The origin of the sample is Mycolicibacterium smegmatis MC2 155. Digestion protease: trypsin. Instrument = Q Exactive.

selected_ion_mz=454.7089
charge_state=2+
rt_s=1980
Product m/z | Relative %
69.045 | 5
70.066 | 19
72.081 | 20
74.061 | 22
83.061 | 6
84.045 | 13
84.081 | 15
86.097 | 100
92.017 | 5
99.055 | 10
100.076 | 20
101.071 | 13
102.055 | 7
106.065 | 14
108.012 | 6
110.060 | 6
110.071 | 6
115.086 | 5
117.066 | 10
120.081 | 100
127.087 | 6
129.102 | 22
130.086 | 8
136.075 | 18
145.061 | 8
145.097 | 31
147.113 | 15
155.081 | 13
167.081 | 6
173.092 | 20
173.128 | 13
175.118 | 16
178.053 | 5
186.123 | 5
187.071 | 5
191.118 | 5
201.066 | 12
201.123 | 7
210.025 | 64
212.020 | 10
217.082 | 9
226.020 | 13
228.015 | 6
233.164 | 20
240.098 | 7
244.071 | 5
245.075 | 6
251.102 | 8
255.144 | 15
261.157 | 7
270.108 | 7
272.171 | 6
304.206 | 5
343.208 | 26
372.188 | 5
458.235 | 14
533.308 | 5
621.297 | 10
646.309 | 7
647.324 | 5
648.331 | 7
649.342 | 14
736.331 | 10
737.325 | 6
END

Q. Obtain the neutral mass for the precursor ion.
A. 907.403 Da [(m/z − 1.00728) × 2].

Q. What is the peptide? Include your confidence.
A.
  ATDYDAPR: 99%

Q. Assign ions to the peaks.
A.
imm P	70.066
imm T	74.061
imm Y	136.075
a2	145.097
b2-H2O	155.081
b2	173.092
y1	175.118
y2-NH3	255.144
b3-H2O	270.108
y2	272.171
y3	343.208
y4	458.235
y5	621.297
y6	736.331

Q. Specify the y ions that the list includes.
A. y1, y2, y3, y4, y5 and y6.

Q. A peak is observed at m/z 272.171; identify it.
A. The peak at m/z 272.171 is y2: the last 2 residues (PR), charge 1+.